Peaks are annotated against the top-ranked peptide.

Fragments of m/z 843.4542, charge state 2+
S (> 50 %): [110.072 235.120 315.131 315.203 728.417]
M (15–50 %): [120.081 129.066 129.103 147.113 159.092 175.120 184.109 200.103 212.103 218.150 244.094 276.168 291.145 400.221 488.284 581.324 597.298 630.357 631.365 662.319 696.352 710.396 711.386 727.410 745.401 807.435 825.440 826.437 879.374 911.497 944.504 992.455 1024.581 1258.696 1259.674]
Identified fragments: 147.113: y1 +K; 218.150: y2 +A; 315.203: y3 +P; 711.386: y7; 911.497: y9 +SL; 1024.581: y10 +I; 581.324: y11^2+ +H; 1258.696: y12 +P; 129.066: b2 +AG; 200.103: b3 +A; 315.131: b4 +D; 129.103: y1-H2O; 807.435: y8-NH3; 244.094: internal-GAD; 110.072: immonium H
Peptide: AGADIPHISLSTAHPAK - 0.99
Molecular formula: C74H120N22O23; Precursor mass error: +2.5 ppm; Share of listed intensity explained: 41%; Taxon: Neurospora crassa; Measured neutral mass: 1684.894 Da; Stretches of unproven order: A1-G2, S9-L10, S11-H14

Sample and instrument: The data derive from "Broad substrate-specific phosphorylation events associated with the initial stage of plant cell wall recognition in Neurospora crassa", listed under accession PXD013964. The analysed material came from Neurospora crassa. The sample: strain: FGSC 2489; genotype: wild type; medium: Vogel's salts, pre-grown on 2% sucrose; treatment: cellobiose; dose: 0.5%; time: 2 minute. The proteins had been digested by trypsin. Instrument | Q Exactive.